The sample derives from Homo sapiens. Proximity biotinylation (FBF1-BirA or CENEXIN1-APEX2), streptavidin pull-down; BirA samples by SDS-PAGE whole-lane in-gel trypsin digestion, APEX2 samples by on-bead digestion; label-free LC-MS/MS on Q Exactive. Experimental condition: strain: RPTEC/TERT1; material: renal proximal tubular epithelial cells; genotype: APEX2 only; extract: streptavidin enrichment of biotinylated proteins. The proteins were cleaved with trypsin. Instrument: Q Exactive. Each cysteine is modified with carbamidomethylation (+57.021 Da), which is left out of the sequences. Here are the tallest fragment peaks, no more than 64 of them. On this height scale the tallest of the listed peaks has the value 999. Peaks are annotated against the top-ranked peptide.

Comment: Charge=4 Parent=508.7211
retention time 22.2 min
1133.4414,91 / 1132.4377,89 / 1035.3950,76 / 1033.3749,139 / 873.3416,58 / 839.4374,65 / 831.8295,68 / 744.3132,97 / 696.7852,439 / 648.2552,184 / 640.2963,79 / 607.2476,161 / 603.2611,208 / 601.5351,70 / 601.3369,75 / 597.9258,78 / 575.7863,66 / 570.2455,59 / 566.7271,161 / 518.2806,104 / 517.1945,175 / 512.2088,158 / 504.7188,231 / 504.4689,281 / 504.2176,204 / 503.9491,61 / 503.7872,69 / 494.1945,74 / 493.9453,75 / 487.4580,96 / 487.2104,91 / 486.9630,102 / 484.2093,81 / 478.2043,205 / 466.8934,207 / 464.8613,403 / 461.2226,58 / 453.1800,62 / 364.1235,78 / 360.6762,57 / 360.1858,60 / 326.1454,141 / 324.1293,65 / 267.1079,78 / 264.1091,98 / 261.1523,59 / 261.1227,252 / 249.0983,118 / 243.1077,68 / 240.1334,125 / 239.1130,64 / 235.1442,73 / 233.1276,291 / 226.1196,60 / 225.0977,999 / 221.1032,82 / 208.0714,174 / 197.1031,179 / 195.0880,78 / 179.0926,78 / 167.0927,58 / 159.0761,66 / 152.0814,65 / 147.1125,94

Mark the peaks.
y1 147.11
y2 261.15
y4 478.20
y5 607.25
y6 744.31
y7 873.34
y8 1033.37
y8²⁺ 517.19
y9 1132.44
y9²⁺ 566.73
y10²⁺ 648.26
y11²⁺ 696.79
y11³⁺ 464.86
y15³⁺ 603.26
y16⁴⁺ 486.96
b2 225.10
b3 326.15
b5 512.21
b6 640.30
b5-H2O 494.19
b7-NH3²⁺ 360.68
a2 197.10
precursor-H2O⁴⁺ 504.22
precursor-NH3⁴⁺ 504.47
int(TG) 159.08
int(HT-H2O) 221.10
int(PY-CO) 233.13
int(HT) 239.11
int(EH-H2O) 249.10
int(PY) 261.12
int(EH) 267.11
int(HEG) 324.13
y16⁴⁺ isotope 487.21
y16⁴⁺ 2nd isotope 487.46
precursor-NH3⁴⁺ isotope 504.72
y9 isotope 1133.44

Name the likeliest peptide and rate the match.
SHTGEKPYVCEHEGCNK - very strong